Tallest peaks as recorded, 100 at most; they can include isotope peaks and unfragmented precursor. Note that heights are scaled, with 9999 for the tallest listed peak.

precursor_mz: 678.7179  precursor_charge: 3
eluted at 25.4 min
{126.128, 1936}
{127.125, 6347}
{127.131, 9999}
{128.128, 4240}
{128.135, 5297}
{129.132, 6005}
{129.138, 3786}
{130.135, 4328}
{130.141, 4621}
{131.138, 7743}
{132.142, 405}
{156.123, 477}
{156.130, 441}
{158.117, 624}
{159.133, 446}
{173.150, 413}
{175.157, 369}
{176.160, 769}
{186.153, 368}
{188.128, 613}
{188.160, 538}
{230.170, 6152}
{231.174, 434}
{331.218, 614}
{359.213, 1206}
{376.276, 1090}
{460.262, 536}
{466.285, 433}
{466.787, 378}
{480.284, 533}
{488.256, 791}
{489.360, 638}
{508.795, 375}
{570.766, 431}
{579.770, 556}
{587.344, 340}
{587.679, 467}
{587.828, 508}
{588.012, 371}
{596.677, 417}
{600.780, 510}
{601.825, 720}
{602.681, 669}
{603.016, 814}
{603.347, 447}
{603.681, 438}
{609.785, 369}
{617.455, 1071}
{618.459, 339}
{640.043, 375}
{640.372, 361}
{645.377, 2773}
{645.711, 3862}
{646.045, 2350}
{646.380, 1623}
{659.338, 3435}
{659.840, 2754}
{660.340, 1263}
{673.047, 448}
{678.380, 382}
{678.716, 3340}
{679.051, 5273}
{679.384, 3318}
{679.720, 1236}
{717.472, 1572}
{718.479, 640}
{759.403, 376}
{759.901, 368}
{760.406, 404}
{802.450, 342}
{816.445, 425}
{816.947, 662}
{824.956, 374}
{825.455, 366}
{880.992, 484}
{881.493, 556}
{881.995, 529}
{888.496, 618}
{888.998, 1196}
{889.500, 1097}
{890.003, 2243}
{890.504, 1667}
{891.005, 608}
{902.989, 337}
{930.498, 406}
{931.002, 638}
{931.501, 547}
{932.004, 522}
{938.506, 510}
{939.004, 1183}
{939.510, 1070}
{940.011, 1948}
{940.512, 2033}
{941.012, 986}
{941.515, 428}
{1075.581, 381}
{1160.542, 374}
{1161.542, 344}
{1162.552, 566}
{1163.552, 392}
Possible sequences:
* (tmt)-EENK(tmt)GGEDK(succ)LK(tmt)	fairly confident
Formula: C79[13C]12H151N18[15N]3O30; Theoretical neutral mass: 2033.1249 Da; Intensity explained: 65%; Cleavages seen: 8 of 10; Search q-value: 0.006
Labelled peaks: 126.128 tag reporter; 127.125 tag reporter; 127.131 tag reporter; 128.128 tag reporter; 128.135 tag reporter; 129.132 tag reporter; 129.138 tag reporter; 130.135 tag reporter; 130.141 tag reporter; 131.138 tag reporter; 132.142 tag reporter isotope; 230.170 cleaved tag; 231.174 cleaved tag isotope; 331.218 a1; 359.213 b1; 376.276 y1; 460.262 a2; 480.284 b4(2+); 488.256 b2; 489.360 y2; 508.795 b5(2+); 601.825 b7(2+); 659.338 b8(2+); 659.840 b8(2+) isotope; 660.340 b8(2+) 2nd isotope; 673.047 precursor-17(3+); 678.716 precursor(3+); 679.051 precursor(3+) isotope; 679.384 precursor(3+) 2nd isotope; 679.720 precursor(3+) 3rd isotope; 717.472 y3; 718.479 y3 isotope; 1075.581 y7

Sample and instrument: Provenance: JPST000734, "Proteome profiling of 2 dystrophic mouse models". The sample derives from Mus musculus. Experimental condition: strain: C57BL/6 background; material: tibialis anterior muscle; health: mixed: healthy and Duchenne muscular dystrophy models; time: 80 weeks of age; multiplexed genotypes: wild type, mdx, mdx52 (3 mice each); fraction: IEF fraction 33. The protease here was trypsin. Instrument: Q Exactive, HCD.